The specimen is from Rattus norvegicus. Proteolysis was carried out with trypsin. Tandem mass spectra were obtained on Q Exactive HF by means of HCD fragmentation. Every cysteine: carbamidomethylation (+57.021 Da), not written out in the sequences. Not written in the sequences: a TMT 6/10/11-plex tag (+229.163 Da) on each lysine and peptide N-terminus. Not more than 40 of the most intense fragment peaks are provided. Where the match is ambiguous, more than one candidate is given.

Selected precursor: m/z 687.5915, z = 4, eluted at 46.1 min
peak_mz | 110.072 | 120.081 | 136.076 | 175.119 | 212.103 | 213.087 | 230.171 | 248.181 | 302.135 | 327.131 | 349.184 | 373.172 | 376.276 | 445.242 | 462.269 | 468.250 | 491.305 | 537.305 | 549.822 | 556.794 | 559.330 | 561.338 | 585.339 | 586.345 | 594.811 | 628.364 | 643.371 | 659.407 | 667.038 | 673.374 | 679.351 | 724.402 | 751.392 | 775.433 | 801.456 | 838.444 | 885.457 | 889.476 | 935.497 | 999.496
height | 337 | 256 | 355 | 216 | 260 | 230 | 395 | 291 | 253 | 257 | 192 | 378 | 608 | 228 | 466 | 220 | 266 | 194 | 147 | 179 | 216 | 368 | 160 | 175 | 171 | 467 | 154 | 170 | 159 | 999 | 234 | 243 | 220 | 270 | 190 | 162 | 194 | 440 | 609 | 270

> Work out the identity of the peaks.
175.119 (y1), 349.184 (y3), 462.269 (y4), 561.338 (y5), 724.402 (y6), 838.444 (y7), 935.497 (y8), 468.250 (y8++), 559.330 (b3), 673.374 (b4), 885.457 (b6), 999.496 (b7), 445.242 (y4-NH3), 212.103 (int(NP)), 213.087 (int(PD)), 327.131 (int(NPD)), 136.076 (imm(Y)), 230.171 (intact tag)

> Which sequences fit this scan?
TDLNPDNLQGGDDLDPNYVLSSR
Estimated confidence: near certain
Alternative assignments: none close

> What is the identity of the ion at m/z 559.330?
m/z 559.330 = b3; the first 3 residues (TDL), charge 1+.